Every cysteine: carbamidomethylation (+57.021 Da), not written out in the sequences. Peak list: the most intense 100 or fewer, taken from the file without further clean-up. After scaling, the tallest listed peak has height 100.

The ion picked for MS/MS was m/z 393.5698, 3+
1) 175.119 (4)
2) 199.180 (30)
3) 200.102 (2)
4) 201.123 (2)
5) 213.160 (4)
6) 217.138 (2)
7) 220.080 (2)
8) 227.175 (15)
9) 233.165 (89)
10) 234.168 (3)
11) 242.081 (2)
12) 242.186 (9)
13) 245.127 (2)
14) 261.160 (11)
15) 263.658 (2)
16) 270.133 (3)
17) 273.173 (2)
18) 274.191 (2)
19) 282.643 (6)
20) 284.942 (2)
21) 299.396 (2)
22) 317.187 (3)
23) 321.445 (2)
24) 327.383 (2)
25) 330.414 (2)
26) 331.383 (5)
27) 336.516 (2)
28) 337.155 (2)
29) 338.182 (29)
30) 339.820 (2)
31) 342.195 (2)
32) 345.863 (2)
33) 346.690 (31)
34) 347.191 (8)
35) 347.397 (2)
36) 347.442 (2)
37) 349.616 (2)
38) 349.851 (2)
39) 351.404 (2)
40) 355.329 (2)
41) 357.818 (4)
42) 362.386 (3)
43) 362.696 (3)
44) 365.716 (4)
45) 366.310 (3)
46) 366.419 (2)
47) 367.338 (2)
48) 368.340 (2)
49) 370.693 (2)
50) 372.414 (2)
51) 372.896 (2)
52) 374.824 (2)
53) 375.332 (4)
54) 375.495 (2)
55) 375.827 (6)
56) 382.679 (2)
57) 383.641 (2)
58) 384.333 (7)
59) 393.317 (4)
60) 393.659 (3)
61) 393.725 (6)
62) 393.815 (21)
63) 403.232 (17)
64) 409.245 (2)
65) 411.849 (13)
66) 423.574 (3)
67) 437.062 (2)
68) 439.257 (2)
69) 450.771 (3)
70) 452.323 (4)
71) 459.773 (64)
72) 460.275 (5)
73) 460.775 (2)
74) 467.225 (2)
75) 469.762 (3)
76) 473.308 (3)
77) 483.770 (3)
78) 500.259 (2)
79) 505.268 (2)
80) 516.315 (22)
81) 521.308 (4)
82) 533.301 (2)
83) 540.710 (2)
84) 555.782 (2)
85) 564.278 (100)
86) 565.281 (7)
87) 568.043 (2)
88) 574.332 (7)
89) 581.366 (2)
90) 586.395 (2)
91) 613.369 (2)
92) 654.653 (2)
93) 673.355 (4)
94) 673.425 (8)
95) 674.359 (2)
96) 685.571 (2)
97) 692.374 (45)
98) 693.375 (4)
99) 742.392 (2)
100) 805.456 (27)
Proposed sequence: FIILKPEYR - 99%
Chemical formula: C58H91N13O13
Mass error: +1.4 ppm
Cleavages seen: 8 of 8
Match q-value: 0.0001
From protein: Transcription initiation factor IIF subunit alpha (TGME49_289950, S8EX22)
Location: 535-543
Measured neutral mass: 1177.688 Da
Ions assigned: 175.119 [y1] | 338.182 [y2] | 467.225 [y3] | 564.278 [y4] | 282.643 [y4++] | 692.374 [y5] | 346.690 [y5++] | 805.456 [y6] | 403.232 [y6++] | 459.773 [y7++] | 516.315 [y8++] | 261.160 [b2] | 450.771 [y7-H2O++] | 233.165 [a2] | 199.180 [int(II-CO)] | 227.175 [int(II)] | 242.186 [int(LK)] | 452.323 [int(ILKP)] | 234.168 [a2 M+1] | 347.191 [y5++ M+1] | 460.275 [y7++ M+1] | 460.775 [y7++ M+2] | 565.281 [y4 M+1] | 693.375 [y5 M+1]

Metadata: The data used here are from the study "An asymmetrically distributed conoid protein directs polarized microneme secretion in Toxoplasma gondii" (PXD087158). The sample was obtained from Toxoplasma gondii ME49. Protease used: trypsin.